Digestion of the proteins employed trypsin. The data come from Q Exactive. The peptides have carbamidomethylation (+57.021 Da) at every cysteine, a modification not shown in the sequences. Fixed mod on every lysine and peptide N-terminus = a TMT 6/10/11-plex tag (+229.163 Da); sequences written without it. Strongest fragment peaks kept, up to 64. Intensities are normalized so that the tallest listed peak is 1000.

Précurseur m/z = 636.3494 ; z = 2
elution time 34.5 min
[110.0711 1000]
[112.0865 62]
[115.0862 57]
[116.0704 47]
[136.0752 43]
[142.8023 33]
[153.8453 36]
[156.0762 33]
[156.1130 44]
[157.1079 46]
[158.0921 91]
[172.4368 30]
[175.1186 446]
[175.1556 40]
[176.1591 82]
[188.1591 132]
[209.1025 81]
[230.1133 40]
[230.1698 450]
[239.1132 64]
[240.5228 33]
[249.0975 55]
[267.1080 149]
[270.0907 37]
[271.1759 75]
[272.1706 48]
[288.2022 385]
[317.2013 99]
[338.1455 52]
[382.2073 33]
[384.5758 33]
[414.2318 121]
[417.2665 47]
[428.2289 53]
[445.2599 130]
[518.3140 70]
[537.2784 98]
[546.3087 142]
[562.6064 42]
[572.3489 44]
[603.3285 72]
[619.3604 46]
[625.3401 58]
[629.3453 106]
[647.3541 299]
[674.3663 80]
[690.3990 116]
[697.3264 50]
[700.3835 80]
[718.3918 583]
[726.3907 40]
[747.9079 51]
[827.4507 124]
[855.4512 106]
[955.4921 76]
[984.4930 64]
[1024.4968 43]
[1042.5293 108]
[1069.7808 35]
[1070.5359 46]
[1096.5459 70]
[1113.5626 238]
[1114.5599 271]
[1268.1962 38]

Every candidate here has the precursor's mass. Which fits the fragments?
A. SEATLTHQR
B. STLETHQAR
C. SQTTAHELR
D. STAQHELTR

Candidate C: SQTTAHELR. A count of matched b and y ions gives 3 for A, 3 for B, 13 for C and 3 for D.

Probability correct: 99%
Interpreted peaks:
| m/z | ion |
|---|---|
| 110.07 | immonium H |
| 112.09 | immonium R-NH3 |
| 157.11 | y1-H2O |
| 158.09 | y1-NH3 |
| 175.12 | y1 |
| 209.10 | internal AH |
| 230.11 | internal QT |
| 230.17 | intact tag |
| 239.11 | internal HE-CO |
| 249.10 | internal HE-H2O |
| 267.11 | internal HE |
| 271.18 | y2-NH3 |
| 288.20 | y2 |
| 317.20 | b1 |
| 338.15 | internal AHE |
| 417.27 | a2 |
| 428.23 | b6^2+ |
| 445.26 | b2 |
| 518.31 | a3 |
| 537.28 | y4-NH3 |
| 546.31 | b3 |
| 619.36 | a4 |
| 625.34 | y5 |
| 629.35 | b4-H2O |
| 647.35 | b4 |
| 690.40 | a5 |
| 700.38 | b5-H2O |
| 718.39 | b5 |
| 726.39 | y6 |
| 827.45 | a6 |
| 855.45 | b6 |
| 955.49 | y8 |
| 984.49 | b7 |